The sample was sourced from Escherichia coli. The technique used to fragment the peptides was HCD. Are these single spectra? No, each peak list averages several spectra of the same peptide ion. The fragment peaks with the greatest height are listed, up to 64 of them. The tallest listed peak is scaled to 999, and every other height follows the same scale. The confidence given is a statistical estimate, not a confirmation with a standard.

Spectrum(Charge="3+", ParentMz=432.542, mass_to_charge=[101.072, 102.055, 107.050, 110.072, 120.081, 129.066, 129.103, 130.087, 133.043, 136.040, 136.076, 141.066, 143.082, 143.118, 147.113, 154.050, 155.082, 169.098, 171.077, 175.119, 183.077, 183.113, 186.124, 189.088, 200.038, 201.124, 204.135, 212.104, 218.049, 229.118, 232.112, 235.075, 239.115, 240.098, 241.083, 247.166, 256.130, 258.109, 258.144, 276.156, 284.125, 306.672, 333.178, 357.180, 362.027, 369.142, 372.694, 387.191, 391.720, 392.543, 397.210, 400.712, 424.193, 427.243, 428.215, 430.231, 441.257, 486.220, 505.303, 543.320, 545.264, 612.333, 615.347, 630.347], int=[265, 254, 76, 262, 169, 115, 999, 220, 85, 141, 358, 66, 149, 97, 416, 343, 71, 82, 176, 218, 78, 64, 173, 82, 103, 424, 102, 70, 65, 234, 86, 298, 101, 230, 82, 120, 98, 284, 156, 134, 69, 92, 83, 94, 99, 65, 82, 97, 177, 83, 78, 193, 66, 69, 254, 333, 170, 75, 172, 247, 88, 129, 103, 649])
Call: VEQE[Dioxidation]YGKPGEK (confidence 99%)
Formula: C55H86N14O22; Intensity explained: 37%; Cleavages seen: 7 of 10; Protein: Isoleucine--tRNA ligase (ileS, P00956); Order not shown by the fragments: V1-E2, E4-Y5, G6-K7
Fragment assignments: y1 147.113, y2 276.156, y3 333.178, y4 430.231, y6 615.347, b2 229.118, b3 357.180, y1-18 129.103, y1-17 130.087, y2-18 258.144, a2 201.124, internal PGE 284.125, imm(Q) 101.072, imm(E) 102.055, imm(Y) 136.076